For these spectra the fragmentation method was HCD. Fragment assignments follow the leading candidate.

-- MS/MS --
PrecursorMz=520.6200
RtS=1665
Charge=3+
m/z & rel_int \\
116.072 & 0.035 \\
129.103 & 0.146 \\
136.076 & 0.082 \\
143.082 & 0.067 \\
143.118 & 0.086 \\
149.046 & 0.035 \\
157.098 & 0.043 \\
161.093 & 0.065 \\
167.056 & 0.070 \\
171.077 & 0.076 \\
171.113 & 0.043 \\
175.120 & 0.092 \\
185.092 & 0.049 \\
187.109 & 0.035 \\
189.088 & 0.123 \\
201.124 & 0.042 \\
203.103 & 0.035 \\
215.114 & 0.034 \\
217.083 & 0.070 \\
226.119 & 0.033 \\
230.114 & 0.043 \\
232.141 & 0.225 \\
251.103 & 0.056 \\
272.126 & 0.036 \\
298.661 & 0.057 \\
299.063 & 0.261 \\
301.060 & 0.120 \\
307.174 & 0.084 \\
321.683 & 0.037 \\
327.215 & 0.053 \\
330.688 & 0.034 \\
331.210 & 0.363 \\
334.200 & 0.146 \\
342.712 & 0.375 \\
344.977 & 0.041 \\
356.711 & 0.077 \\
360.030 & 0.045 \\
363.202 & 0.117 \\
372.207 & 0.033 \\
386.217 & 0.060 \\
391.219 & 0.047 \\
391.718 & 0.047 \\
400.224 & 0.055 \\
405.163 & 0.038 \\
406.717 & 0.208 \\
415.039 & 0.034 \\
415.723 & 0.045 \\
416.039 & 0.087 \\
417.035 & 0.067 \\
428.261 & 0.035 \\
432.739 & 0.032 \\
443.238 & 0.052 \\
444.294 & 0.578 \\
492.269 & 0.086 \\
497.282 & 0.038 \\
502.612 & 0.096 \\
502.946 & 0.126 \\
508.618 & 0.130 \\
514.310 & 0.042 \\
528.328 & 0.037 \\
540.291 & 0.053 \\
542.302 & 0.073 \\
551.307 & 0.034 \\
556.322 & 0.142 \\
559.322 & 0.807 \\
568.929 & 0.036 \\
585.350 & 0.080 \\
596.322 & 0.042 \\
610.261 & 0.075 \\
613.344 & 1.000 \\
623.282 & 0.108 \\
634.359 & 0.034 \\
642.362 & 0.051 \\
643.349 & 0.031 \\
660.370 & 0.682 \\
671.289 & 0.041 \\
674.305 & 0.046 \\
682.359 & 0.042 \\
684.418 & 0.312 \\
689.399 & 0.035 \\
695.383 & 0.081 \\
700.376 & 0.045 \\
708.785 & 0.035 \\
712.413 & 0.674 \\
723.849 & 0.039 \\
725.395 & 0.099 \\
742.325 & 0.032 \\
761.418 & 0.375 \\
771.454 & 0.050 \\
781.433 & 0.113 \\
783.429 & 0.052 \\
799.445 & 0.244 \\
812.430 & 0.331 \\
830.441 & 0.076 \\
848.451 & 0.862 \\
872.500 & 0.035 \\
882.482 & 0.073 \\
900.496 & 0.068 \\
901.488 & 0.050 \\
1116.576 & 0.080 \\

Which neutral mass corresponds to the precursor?
Result 1558.838 Da; calc: (m/z − 1.00728) × 3.

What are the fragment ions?
175.120 is y1; 232.141 is y2; 331.210 is y3; 444.294 is y4; 559.322 is y5; 660.370 is y6; 330.688 is y6(2+); 761.418 is y7; 848.451 is y8; 695.383 is y13(2+); 171.113 is b1; 327.215 is b2; 428.261 is b3; 556.322 is b4; 613.344 is b5; 307.174 is b5(2+); 712.413 is b6; 356.711 is b6(2+); 799.445 is b7; 400.224 is b7(2+); 900.496 is b8; 1116.576 is b10; 215.114 is y2-NH3; 642.362 is y6-H2O; 643.349 is y6-NH3; 321.683 is y6-H2O(2+); 372.207 is y7-H2O(2+); 830.441 is y8-H2O; 415.723 is y8-H2O(2+); 596.322 is b5-NH3; 298.661 is b5-NH3(2+); 781.433 is b7-H2O; 391.219 is b7-H2O(2+); 882.482 is b8-H2O; 492.269 is b9-H2O(2+); 143.118 is a1; 528.328 is a4; 585.350 is a5; 684.418 is a6; 771.454 is a7; 872.500 is a8; 129.103 is internal GV-CO; 157.098 is internal GV; 161.093 is internal ST-CO; 171.077 is internal ST-H2O; 185.092 is internal TT-H2O; 187.109 is internal VS; 189.088 is internal ST; 203.103 is internal TT; 217.083 is internal TD; 230.114 is internal TQ; 386.217 is internal RTQ; 405.163 is internal STTD; 443.238 is internal RTQG; 391.718 is b7-H2O(2+) M+1

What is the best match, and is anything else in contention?
(ac)-KRTQGVSTTDLVGR
Reliability: probable

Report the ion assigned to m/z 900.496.
The ion at m/z 900.496 is b8, corresponding to the first 8 residues (KRTQGVST), charge 1+.

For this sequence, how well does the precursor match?
Expected m/z 520.6215; deviation -2.9 ppm.

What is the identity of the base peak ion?
Peak at m/z 613.344, assigned b5: the first 5 residues (KRTQG), charge 1+.